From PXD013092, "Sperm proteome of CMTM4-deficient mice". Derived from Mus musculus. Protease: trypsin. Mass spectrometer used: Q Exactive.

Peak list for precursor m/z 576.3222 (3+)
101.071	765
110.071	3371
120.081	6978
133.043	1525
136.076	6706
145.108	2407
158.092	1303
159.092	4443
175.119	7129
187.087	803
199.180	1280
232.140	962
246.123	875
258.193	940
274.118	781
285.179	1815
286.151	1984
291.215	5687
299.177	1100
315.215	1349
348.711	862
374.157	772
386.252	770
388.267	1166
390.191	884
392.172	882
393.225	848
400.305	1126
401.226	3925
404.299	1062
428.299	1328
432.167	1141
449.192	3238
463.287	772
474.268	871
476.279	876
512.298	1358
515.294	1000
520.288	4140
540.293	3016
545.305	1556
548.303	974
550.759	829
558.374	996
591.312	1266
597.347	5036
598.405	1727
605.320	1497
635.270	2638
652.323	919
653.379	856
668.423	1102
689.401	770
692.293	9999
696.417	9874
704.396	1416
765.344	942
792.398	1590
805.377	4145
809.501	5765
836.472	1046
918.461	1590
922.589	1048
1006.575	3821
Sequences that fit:
#1 [+144.1021]-QQPVVILLGWGGC[+57.0215]R (99%)
Modifications: an iTRAQ 4-plex tag on the N-terminus and carbamidomethylation on C13
Calculated mass: 1725.9470 Da
Bond coverage: 10 of 13
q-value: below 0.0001
From protein: Transmembrane protein 53 (Tmem53, Q9D0Z3)
Observed mass: 1725.945 Da
Explained peaks:
101.071	765 "imm(Q)"
110.071	3371 "?"
120.081	6978 "?"
133.043	1525 "imm(C(cam))"
136.076	6706 "?"
145.108	2407 "whole tag"
158.092	1303 "y1-NH3"
159.092	4443 "imm(W)"
175.119	7129 "y1"
187.087	803 "?"
199.180	1280 "?"
232.140	962 "?"
246.123	875 "?"
258.193	940 "?"
274.118	781 "?"
285.179	1815 "?"
286.151	1984 "?"
291.215	5687 "?"
299.177	1100 "?"
315.215	1349 "?"
348.711	862 "?"
374.157	772 "?"
386.252	770 "?"
388.267	1166 "?"
390.191	884 "?"
392.172	882 "y3"
393.225	848 "?"
400.305	1126 "?"
401.226	3925 "b2"
404.299	1062 "?"
428.299	1328 "?"
432.167	1141 "y4-NH3"
449.192	3238 "y4"
463.287	772 "?"
474.268	871 "?"
476.279	876 "?"
512.298	1358 "?"
515.294	1000 "?"
520.288	4140 "?"
540.293	3016 "?"
545.305	1556 "?"
548.303	974 "?"
550.759	829 "?"
558.374	996 "?"
591.312	1266 "?"
597.347	5036 "b4"
598.405	1727 "?"
605.320	1497 "?"
635.270	2638 "y5"
652.323	919 "?"
653.379	856 "?"
668.423	1102 "a5"
689.401	770 "?"
692.293	9999 "y6"
696.417	9874 "b5"
704.396	1416 "?"
765.344	942 "?"
792.398	1590 "?"
805.377	4145 "y7"
809.501	5765 "b6"
836.472	1046 "?"
918.461	1590 "y8"
922.589	1048 "b7"
1006.575	3821 "?"